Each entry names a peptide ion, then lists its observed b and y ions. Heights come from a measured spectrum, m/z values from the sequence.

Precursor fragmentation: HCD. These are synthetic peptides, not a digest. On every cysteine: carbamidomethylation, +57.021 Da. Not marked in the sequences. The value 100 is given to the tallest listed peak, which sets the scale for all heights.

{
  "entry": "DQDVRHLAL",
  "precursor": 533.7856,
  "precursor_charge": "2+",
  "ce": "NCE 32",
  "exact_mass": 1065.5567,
  "mz_values": [132.102, 203.139, 244.093, 316.223, 354.729, 359.120, 376.178, 412.243, 432.720, 453.282, 468.238, 476.272, 609.383, 614.289, 708.452, 751.348, 823.478, 864.432, 935.469],
  "intensity_values": [8, 16, 15, 2, 3, 13, 51, 2, 49, 3, 42, 8, 15, 25, 20, 100, 45, 11, 4],
  "ann": ["y1+", "y2+", "b2+", "y3+", "y6++", "b3+", "b6++", "y7++", "b7++", "y4+", "b8++", "y8++", "y5+", "b5+", "y6+", "b6+", "y7+", "b7+", "b8+"]
}

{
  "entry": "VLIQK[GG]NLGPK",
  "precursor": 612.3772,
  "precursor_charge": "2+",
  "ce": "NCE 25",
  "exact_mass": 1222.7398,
  "mz_values": [213.160, 244.166, 301.187, 326.244, 414.271, 449.759, 454.302, 506.301, 528.314, 562.843, 696.440, 770.452, 810.483, 898.510, 923.567, 980.589, 1011.595, 1124.679],
  "intensity_values": [40, 8, 15, 9, 3, 12, 4, 100, 14, 22, 6, 26, 1, 48, 7, 6, 49, 2],
  "ann": ["b2+", "y2+", "y3+", "b3+", "y4+", "y7++", "b4+", "y8++", "y5+", "y9++", "b5+", "y6+", "b6+", "y7+", "b7+", "b8+", "y8+", "y9+"]
}

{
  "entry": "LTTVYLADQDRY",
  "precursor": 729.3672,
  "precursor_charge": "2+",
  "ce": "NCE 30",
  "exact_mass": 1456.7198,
  "mz_values": [215.139, 316.187, 338.182, 415.255, 453.209, 522.243, 578.318, 581.268, 696.295, 767.332, 880.416, 1043.479, 1142.548, 1243.595, 1344.643],
  "intensity_values": [15, 8, 15, 7, 6, 3, 3, 25, 26, 68, 62, 100, 19, 25, 5],
  "ann": ["b2+", "b3+", "y2+", "b4+", "y3+", "y8++", "b5+", "y4+", "y5+", "y6+", "y7+", "y8+", "y9+", "y10+", "y11+"]
}

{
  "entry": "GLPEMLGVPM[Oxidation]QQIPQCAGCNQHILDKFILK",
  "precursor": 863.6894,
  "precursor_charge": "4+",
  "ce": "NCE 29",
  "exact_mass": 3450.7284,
  "mz_values": [147.113, 171.113, 260.197, 268.166, 373.281, 397.208, 520.349, 528.249, 641.333, 648.444, 681.349, 698.354, 719.043, 793.430, 797.423, 828.948, 876.555, 885.778, 908.964, 972.993, 989.639, 1021.519, 1041.511, 1078.061, 1206.120, 1297.628, 1328.164, 1410.712],
  "intensity_values": [3, 2, 5, 2, 2, 2, 2, 10, 8, 6, 22, 4, 2, 3, 13, 3, 3, 27, 9, 3, 1, 100, 1, 7, 2, 3, 2, 3],
  "ann": ["y1+", "b2+", "y2+", "b3+", "y3+", "b4+", "y4+", "b5+", "b6+", "y5+", "y17+++", "b7+", "y18+++", "y13++", "b8+", "y14++", "y7+", "y22+++", "y15++", "y16++", "y8+", "y17++", "b10+", "y18++", "y20++", "b12+", "y22++", "b13+"]
}

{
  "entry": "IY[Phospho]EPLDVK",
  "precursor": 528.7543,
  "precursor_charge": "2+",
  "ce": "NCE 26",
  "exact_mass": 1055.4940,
  "mz_values": [147.113, 246.181, 357.121, 361.208, 474.292, 486.164, 571.345, 583.216, 696.300, 700.388, 811.327, 910.396, 943.417],
  "intensity_values": [29, 100, 73, 12, 2, 82, 57, 5, 10, 49, 45, 8, 78],
  "ann": ["y1+", "y2+", "b2+", "y3+", "y4+", "b3+", "y5+", "b4+", "b5+", "y6+", "b6+", "b7+", "y7+"]
}

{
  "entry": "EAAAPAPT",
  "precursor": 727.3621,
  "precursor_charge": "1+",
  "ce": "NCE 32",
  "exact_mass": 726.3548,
  "mz_values": [217.118, 272.124, 288.155, 343.161, 385.208, 440.214, 456.245, 511.251],
  "intensity_values": [100, 14, 5, 9, 38, 12, 7, 8],
  "ann": ["y2+", "b3+", "y3+", "b4+", "y4+", "b5+", "y5+", "b6+"]
}

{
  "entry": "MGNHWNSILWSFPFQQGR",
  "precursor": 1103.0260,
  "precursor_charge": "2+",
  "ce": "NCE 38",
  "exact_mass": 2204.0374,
  "mz_values": [175.119, 232.140, 303.112, 360.199, 440.171, 488.258, 626.250, 635.326, 732.379, 733.383, 740.293, 827.325, 879.447, 940.409, 966.479, 1053.493, 1152.558, 1265.643, 1378.727, 1465.759, 1579.802, 1765.881],
  "intensity_values": [23, 20, 5, 15, 64, 15, 41, 5, 100, 19, 24, 23, 35, 13, 78, 10, 74, 75, 16, 24, 32, 4],
  "ann": ["y1+", "y2+", "b3+", "y3+", "b4+", "y4+", "b5+", "y5+", "y6+", "y12++", "b6+", "b7+", "y7+", "b8+", "y8+", "b9+", "y9+", "y10+", "y11+", "y12+", "y13+", "y14+"]
}